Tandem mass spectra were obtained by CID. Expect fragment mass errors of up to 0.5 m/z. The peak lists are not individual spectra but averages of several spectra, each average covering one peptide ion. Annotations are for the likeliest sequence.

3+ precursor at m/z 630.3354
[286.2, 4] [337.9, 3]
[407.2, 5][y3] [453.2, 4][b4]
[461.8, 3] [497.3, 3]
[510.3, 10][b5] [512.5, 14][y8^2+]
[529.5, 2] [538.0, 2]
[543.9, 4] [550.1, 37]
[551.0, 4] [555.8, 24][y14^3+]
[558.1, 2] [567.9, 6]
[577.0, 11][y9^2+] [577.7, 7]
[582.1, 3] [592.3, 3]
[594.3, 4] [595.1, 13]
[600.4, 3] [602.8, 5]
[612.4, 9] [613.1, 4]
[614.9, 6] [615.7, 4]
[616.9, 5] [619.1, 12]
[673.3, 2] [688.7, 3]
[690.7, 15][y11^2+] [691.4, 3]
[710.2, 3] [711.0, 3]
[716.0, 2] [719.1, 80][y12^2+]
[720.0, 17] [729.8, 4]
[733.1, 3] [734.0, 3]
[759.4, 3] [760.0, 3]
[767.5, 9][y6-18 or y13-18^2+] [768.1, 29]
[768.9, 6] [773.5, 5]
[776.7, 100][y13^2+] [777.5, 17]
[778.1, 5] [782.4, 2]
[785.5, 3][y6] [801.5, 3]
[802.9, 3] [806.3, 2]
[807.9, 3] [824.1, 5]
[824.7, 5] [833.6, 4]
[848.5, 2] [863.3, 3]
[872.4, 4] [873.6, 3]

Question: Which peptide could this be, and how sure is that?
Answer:
- E(pyro)LLDGINETHIQHFIK (confidence 99%)

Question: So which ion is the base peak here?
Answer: The ion at m/z 776.7 is y13^2+, corresponding to the last 13 residues (DGINETHIQHFIK), charge 2+.

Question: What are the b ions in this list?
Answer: b4 and b5.

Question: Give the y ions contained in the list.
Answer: y3, y6, y8, y9, y11, y12, y13 and y14.